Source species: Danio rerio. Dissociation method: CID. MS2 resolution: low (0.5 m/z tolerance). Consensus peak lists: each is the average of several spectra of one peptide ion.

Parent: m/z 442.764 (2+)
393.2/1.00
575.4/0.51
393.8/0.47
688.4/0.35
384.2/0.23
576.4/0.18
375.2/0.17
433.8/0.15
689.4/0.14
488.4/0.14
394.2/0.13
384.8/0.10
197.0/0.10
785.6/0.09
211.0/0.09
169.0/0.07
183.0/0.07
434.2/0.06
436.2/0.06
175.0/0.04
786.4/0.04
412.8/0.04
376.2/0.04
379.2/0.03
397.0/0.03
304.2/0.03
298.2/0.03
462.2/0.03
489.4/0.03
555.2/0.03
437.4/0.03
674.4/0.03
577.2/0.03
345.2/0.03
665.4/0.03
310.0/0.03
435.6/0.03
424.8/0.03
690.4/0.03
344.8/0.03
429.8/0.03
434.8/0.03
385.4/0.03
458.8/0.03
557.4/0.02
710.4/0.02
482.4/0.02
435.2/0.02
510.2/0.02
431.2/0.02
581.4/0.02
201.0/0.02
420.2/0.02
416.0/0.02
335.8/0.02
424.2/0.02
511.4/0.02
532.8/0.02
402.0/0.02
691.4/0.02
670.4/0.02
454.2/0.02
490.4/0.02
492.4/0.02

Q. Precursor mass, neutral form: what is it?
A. It comes to 883.513 Da, via (m/z − 1.00728) × 2.

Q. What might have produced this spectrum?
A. VPLSLAER
Match confidence: near certain
Competing matches: n/a

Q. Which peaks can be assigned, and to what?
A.
175.0	y1
197.0	b2
304.2	y2
375.2	y3
376.2	y3 isotope
379.2	b4-H2O
384.2	y7-H2O 2+
393.2	y7 2+
433.8	precursor-H2O 2+
488.4	y4
489.4	y4 isotope
492.4	b5-H2O
510.2	b5
557.4	y5-H2O
575.4	y5
576.4	y5 isotope
581.4	b6
670.4	y6-H2O
688.4	y6
689.4	y6 isotope
710.4	b7
785.6	y7
786.4	y7 isotope

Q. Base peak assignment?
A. m/z 393.2 is identified as y7 2+, representing the last 7 residues (PLSLAER), charge 2+.

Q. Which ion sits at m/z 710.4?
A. The m/z 710.4 peak is b7, meaning the first 7 residues (VPLSLAE), charge 1+.